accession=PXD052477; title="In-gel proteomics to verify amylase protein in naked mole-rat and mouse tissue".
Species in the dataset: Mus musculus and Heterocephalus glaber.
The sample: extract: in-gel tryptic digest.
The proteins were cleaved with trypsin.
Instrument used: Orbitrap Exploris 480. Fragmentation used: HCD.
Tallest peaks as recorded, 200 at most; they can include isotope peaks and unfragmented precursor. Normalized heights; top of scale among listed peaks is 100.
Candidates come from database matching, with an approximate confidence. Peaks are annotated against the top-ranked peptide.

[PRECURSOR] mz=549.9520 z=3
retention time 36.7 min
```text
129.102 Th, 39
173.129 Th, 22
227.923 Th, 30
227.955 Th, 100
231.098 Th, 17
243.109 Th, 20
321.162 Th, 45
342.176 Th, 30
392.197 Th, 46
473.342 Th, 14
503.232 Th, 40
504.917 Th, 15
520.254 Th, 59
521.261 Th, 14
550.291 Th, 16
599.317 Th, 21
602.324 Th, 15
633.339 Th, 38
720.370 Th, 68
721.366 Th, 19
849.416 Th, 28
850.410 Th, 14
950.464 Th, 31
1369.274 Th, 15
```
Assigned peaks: 321.162 y2, 392.197 y3, 520.254 y4, 633.339 y5, 720.370 y6, 849.416 y7, 950.464 y8, 342.176 b3, 599.317 b6, 129.102 y1-H2O, 503.232 y4-NH3, 231.098 internal TE, 243.109 internal NQ, 521.261 y4 M+1
Candidate sequences:
* VNQIGSVTESLQAC[+71.0371]K 0.35
* VNQIGSVTESIQAC[+71.0371]K 0.35
* anything else 0.30
Mass alone cannot separate the I and L versions.